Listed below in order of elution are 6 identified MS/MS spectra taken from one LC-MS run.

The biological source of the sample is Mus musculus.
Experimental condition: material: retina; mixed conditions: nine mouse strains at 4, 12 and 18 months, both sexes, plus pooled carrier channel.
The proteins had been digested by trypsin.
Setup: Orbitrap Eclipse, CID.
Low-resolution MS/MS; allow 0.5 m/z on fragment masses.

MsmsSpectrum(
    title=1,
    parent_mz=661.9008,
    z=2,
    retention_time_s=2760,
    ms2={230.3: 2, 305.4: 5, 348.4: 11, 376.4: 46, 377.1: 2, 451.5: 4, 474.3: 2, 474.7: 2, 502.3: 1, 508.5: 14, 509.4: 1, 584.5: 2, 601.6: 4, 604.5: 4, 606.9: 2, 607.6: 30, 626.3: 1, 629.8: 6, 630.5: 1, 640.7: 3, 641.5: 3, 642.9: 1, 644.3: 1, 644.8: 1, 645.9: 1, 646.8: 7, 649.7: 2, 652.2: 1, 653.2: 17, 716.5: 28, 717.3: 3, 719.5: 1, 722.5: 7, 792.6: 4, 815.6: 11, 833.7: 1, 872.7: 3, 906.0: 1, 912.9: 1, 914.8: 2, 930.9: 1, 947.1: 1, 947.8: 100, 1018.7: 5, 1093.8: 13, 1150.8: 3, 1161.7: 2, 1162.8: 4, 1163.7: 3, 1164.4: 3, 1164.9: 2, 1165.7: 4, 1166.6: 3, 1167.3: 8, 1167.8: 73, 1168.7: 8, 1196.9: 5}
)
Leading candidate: [+304.2071]-APQDVGK[+304.2071], firm
Modified residues: a TMTpro tag on the N-terminus and a TMTpro tag on K7 | Species: Mus musculus
What each peak is:
mz,ion
451.5,y1 +K[+304.2071]
508.5,y2 +G
607.6,y3 +V
722.5,y4 +D
947.8,y6 +PQ
376.4,b1 +[+304.2071]-A
601.6,b3 +PQ
716.5,b4 +D
815.6,b5 +V
872.7,b6 +G
348.4,a1
653.2,precursor-18^2
509.4,y2 iso1
717.3,b4 iso1

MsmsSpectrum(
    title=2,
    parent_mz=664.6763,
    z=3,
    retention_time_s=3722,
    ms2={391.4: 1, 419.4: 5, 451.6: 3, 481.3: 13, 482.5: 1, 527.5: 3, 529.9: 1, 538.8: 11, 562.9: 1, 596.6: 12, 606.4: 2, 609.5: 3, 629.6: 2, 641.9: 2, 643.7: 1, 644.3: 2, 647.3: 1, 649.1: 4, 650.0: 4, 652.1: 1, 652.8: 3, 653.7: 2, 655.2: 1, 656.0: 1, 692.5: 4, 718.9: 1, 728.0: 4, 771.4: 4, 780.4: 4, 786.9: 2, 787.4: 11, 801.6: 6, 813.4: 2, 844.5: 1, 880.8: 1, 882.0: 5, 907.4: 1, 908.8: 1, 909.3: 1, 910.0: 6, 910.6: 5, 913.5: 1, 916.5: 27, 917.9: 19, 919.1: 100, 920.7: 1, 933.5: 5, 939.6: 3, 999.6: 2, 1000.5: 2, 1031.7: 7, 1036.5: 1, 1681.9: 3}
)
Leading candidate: [+304.2071]-NPLGDDDASATASK[+304.2071] with a sodium ion in place of a proton (+21.982 Da); the site is not settled, good
Species: Mus musculus
What each peak is:
mz,ion
451.6,y1 +K[+304.2071]
609.5,y3 +AS
939.6,y7
538.8,y8^2 +D[+21.9819]
596.6,y9^2 +D
787.4,y13^2
419.4,b1 +[+304.2071]-N
629.6,b3 +PL
801.6,b5 +GD
916.5,b6 +D
527.5,b7^2 +D[+21.9819]
728.0,b12^2
771.4,b13^2 +S

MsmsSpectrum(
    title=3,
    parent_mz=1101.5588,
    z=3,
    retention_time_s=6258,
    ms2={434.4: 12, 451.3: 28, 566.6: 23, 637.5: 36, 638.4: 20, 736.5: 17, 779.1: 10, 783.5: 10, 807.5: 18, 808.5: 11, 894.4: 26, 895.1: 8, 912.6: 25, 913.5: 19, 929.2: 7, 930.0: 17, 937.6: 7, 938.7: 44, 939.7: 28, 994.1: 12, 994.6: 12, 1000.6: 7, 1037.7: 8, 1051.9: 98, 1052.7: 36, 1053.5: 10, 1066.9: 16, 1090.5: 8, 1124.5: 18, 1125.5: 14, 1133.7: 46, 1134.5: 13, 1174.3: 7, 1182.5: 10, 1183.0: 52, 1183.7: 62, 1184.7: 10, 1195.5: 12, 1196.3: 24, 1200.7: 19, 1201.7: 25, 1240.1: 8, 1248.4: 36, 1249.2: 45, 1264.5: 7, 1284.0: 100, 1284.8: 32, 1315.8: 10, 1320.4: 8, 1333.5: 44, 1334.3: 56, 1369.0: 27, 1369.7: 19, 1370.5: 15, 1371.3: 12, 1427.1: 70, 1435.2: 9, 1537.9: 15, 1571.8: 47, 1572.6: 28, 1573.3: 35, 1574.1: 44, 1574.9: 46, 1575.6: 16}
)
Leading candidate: [+304.2071]-EEGYEPDK[+304.2071]TEAEDYVMAVADK[+304.2071] picked at isotope +1, firm
Modified residues: a TMTpro tag on the N-terminus, a TMTpro tag on K8 and a TMTpro tag on K21 | Species: Mus musculus
What each peak is:
mz,ion
451.3,y1 +K[+304.2071]
566.6,y2 +D
637.5,y3 +A
736.5,y4 +V
807.5,y5 +A
938.7,y6 +M
1037.7,y7 +V
1200.7,y8 +Y
1315.8,y9 +D
895.1,y18^3
1435.2,y20^2 +EG
434.4,b1 +[+304.2071]-E
783.5,b4 +EGY
912.6,b5 +E
1124.5,b7 +PD
779.1,b8^2 +K[+304.2071]
994.1,b12^2
1051.9,b13^2 +D
1183.0,b15^2 +YV
1248.4,b16^2 +M
1284.0,b17^2 +A
1333.5,b18^2 +V
1369.0,b19^2 +A
894.4,b5-18 or b10^2
638.4,y3 iso1
808.5,y5 iso1
913.5,b5 iso1
939.7,y6 iso1
1125.5,b7 iso1

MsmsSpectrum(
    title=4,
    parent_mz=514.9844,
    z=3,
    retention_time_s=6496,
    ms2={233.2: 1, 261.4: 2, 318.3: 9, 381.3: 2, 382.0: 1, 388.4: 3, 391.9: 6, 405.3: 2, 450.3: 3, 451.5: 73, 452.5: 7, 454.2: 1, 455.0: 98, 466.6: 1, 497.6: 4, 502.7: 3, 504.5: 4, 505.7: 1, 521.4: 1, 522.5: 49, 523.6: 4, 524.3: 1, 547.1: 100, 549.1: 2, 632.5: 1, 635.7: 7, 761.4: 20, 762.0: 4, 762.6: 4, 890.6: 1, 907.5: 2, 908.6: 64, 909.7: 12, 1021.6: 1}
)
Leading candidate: [+304.2071]-VDLEFLAK[+304.2071], firm
Modified residues: a TMTpro tag on the N-terminus and a TMTpro tag on K8 | Species: Mus musculus
What each peak is:
mz,ion
451.5,y1 +K[+304.2071]
522.5,y2 +A
635.7,y3 +L
318.3,y3^2
391.9,y4^2 +F
632.5,b3 +[+304.2071]-VDL
761.4,b4 +E
381.3,b4^2
908.6,b5 +F
455.0,b5^2
1021.6,b6 +L
547.1,b7^2 +A
452.5,y1 iso1
523.6,y2 iso1
909.7,b5 iso1

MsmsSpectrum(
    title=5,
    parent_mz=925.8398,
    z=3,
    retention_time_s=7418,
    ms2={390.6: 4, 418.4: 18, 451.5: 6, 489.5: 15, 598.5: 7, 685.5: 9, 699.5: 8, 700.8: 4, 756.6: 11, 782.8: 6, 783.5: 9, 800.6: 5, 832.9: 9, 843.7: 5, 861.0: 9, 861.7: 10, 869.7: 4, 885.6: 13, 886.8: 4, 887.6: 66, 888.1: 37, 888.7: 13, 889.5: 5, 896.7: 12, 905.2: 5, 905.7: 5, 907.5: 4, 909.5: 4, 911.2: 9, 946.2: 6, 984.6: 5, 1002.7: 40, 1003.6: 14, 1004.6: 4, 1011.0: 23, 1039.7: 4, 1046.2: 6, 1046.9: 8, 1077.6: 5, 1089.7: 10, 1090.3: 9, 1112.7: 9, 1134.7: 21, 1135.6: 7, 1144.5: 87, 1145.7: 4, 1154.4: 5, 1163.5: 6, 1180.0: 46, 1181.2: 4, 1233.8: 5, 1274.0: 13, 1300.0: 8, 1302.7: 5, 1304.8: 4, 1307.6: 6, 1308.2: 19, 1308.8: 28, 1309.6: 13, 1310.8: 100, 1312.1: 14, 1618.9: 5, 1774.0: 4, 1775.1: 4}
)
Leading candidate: [+304.2071]-LAPITSDPTEAAAVGAVEASFK[+304.2071] with a sodium ion in place of a proton (+21.982 Da) (unlocalised), good
Species: Mus musculus
What each peak is:
mz,ion
451.5,y1 +K[+304.2071]
598.5,y2 +F
685.5,y3 +S
756.6,y4 +A
907.5,y5 +E[+21.9819]
1077.6,y7 +AV
1134.7,y8 +G
1233.8,y9 +V
1304.8,y10 +A
1774.0,y15
1144.5,y20^2
1180.0,y21^2 +A
418.4,b1 +[+304.2071]-L
489.5,b2 +A
699.5,b4 +PI
800.6,b5 +T
1002.7,b7 +SD
885.6,b16^2
1011.0,b18^2 +VE[+21.9819]
1046.2,b19^2 +A
1089.7,b20^2 +S
869.7,b6-18
984.6,b7-18
1154.4,b21-18^2
887.6,b6 or y15^2
1003.6,b7 iso1
1135.6,y8 iso1
1775.1,y15 iso1

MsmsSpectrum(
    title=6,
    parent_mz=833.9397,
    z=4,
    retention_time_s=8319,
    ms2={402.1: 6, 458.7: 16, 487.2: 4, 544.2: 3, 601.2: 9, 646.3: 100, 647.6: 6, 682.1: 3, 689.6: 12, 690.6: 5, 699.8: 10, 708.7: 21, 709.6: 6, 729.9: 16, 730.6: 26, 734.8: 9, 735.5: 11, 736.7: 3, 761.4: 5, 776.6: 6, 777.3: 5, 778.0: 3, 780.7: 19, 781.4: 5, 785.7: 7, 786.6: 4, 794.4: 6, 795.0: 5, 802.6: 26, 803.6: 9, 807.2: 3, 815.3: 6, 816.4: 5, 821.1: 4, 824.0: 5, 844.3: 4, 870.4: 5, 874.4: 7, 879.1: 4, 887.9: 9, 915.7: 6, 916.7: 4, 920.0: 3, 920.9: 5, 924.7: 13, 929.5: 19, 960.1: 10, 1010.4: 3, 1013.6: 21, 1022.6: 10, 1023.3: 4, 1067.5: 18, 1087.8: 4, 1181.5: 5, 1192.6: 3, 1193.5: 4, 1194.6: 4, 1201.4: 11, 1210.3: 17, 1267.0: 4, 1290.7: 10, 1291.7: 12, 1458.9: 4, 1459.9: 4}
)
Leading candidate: [+304.2071]-EALAIIGDINTATVSTPAPPPVDDSWLQH, good
Modified residues: a TMTpro tag on the N-terminus | Species: Mus musculus
What each peak is:
mz,ion
1290.7,y11
1458.9,y13 +PA
729.9,y13^2
780.7,y14^2 +T
824.0,y15^2 +S
689.6,b4
802.6,b5 +I
915.7,b6 +I
458.7,b6^2
1087.8,b8 +GD
601.2,b9^2 +I
708.7,b11^2 +NT
844.3,b14^2 +ATV
887.9,b15^2 +S
690.6,b4 iso1
803.6,b5 iso1
916.7,b6 iso1